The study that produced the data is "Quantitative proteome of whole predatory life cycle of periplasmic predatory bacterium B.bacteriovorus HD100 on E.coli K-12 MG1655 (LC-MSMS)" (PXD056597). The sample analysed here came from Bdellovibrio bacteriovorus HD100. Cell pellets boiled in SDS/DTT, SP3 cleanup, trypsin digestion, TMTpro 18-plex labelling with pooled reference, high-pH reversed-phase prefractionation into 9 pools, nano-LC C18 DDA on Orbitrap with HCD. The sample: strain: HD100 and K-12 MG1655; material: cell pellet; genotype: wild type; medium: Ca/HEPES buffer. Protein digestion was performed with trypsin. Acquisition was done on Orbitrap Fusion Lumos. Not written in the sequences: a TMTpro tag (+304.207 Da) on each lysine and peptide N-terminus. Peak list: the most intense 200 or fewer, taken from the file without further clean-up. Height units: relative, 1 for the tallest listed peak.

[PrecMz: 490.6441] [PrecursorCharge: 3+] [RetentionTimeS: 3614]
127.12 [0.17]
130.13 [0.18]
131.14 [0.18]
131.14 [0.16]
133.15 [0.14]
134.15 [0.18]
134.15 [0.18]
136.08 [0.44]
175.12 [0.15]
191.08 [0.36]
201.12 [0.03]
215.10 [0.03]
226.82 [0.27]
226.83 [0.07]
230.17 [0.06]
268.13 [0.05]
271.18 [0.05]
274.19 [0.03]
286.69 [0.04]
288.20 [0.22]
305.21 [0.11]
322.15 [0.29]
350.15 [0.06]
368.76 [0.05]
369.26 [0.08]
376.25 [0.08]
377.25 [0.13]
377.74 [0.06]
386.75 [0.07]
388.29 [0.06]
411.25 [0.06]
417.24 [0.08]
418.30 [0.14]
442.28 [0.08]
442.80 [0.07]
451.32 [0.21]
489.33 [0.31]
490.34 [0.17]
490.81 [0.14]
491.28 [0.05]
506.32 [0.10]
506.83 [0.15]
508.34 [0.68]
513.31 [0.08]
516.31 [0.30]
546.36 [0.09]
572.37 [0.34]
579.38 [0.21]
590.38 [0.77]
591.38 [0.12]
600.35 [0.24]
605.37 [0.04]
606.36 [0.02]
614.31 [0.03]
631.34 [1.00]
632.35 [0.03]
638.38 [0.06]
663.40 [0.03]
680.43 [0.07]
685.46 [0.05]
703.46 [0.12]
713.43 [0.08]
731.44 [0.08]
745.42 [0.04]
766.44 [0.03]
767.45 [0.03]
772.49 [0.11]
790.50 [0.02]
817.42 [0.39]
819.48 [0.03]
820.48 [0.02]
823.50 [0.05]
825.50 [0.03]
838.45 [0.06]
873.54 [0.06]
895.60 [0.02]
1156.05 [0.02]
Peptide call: LATISTAGK
Match probability: 0.99
PTMs: only the fixed ones; Theoretical neutral mass: 1468.9110 Da; Mass error: -0.4 ppm; Backbone bonds with an ion: 7 of 8; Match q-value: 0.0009; Organism: Bdellovibrio bacteriovorus; Stretches of unproven order: A2-T3
Annotated peaks: b3 590.38, y2 508.34, b3-H2O 572.37, y3 579.38, y1 451.32, reporter ion 131.14, reporter ion 134.15, reporter ion 130.13, reporter ion 134.15, reporter ion 127.12, reporter ion 131.14, reporter ion 133.15, b1 418.30, b3+i 591.38, b4 703.46, whole tag 305.21, b5-H2O 772.49, y4 680.43, b6-H2O 873.54, b4-H2O 685.46, y5 767.45, y4-NH3 663.40, b5 790.50